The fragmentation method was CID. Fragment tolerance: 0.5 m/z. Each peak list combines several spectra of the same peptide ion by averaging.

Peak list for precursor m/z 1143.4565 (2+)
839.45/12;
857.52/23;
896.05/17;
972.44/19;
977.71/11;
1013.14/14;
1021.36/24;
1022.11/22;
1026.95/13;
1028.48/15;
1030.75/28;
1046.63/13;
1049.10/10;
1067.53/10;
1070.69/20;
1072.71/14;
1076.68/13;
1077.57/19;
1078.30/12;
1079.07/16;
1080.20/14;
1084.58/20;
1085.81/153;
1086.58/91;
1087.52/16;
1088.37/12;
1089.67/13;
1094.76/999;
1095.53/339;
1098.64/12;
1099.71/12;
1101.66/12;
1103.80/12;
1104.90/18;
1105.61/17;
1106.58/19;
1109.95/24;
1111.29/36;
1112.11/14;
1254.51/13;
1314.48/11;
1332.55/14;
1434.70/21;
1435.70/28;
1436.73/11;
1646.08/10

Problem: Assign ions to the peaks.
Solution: {"857.52": "y7", "1021.36": "b17-H3PO4^2", "1084.58": "b8", "1094.76": "parent-H3PO4^2", "1434.70": "y12-H3PO4"}

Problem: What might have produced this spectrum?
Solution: SFYNEIYS[+79.9663]DDDEGKC[+57.0215]VHK
Est. probability: 90%
Close rivals: S[+79.9663]FYNEIYSDDDEGKC[+57.0215]VHK, probability 10%
Localization is not certain.

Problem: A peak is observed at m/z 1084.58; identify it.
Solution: The ion at m/z 1084.58 is b8, corresponding to the first 8 residues (SFYNEIYS), charge 1+.

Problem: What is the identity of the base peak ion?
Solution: Peak at m/z 1094.76, assigned parent-H3PO4^2: the whole peptide after loss of phosphoric acid.

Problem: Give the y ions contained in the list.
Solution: y7.